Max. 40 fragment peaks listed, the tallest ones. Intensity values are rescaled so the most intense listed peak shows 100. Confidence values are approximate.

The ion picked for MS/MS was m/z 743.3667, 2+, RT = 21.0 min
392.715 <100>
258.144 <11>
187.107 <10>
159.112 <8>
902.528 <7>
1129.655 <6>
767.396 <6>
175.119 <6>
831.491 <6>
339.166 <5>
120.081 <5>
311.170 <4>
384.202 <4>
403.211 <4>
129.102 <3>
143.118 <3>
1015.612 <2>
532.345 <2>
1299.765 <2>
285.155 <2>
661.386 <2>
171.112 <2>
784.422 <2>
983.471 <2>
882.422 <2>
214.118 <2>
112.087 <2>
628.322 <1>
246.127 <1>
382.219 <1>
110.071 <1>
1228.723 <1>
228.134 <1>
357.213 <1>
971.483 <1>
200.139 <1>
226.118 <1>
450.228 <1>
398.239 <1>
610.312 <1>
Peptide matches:
  (pyro)-QNIFTDPQRPMR (90%)
PTMs: cyclisation to pyroglutamate on the N-terminus
Chemical formula: C64H100N20O19S
Calculated monoisotopic mass: 1484.7194 Da
Precursor mass error: -0.4 ppm
Share of listed intensity explained: 66%
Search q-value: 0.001
Taxon: Tepidanaerobacter acetatoxydans
Peaks accounted for: y6++ 392.715; y6-NH3+ 767.396; y1+ 175.119; b3+ 339.166; imm. F 120.081; a3+ 311.170; y6-NH3++ 384.202; y3+ 403.211; y6+ 784.422; y8-NH3+ 983.471; y7-NH3+ 882.422; imm. R-NH3 112.087; int PQR 382.219; int NI 228.134; int NI-CO 200.139; int PQ 226.118; y7++ 450.228; int PQRPM 610.312
Likely interfering peptide: SVAVNLAGIEGSLKK [z=2] - b2+ 187.107; b3+ 258.144; b4+ 357.213; y5+ 532.345; y6+ 661.386; y8+ 831.491; y9+ 902.528; y10+ 1015.612; y11+ 1129.655; y12+ 1228.723; y13+ 1299.765

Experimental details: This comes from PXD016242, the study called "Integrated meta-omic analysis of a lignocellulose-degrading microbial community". Sample details: organism: SEM1b microbial consortium (Ruminiclostridium thermocellum, Coprothermobacter proteolyticus, Methanothermobacter thermautotrophicus and others); material: cells from culture; medium: spruce cellulose medium; time: 18 h. Digestion was done with trypsin. Measured on Q Exactive (HCD).